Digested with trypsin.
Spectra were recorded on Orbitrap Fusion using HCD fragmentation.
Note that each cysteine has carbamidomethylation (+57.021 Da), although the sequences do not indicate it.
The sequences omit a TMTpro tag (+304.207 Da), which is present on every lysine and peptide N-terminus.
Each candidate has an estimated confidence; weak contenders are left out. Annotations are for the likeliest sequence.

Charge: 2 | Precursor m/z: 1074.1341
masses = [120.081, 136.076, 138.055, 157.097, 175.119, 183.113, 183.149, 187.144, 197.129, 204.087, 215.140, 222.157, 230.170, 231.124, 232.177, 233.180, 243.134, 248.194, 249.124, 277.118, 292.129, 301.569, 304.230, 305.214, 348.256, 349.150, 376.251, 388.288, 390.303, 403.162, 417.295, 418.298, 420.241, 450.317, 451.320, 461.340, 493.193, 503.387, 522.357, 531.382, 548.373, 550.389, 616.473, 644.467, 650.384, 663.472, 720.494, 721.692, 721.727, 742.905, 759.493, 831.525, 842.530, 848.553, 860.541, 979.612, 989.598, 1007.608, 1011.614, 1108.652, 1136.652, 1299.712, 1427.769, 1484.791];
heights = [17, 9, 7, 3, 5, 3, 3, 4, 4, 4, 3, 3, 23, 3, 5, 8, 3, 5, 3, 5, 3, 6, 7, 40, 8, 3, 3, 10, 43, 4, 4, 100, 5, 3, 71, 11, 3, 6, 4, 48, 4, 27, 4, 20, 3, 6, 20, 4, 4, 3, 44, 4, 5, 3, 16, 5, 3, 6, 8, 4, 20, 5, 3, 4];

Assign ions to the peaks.
451.320 -> y1 +K, 550.389 -> y2 +V, 663.472 -> y3 +L, 720.494 -> y4 +G, 848.553 -> y5 +Q, 1011.614 -> y6 +Y, 418.298 -> b1 +L, 531.382 -> b2 +L, 644.467 -> b3 +L, 759.493 -> b4 +D, 860.541 -> b5 +T, 1007.608 -> b6 +F, 1136.652 -> b7 +E, 1299.712 -> b8 +Y, 1427.769 -> b9 +Q, 1484.791 -> b10 +G, 831.525 -> y5-NH3, 842.530 -> b5-H2O, 989.598 -> b6-H2O, 390.303 -> a1, 503.387 -> a2, 616.473 -> a3, 979.612 -> a6, 1108.652 -> a7, 249.124 -> internal TF, 277.118 -> internal FE, 292.129 -> internal YQ, 349.150 -> internal YQG, 493.193 -> internal DTFE, 120.081 -> Imm-F, 136.076 -> Imm-Y, 305.214 -> cleaved tag

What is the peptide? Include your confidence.
LLLDTFEYQGLVK
Confidence: 99%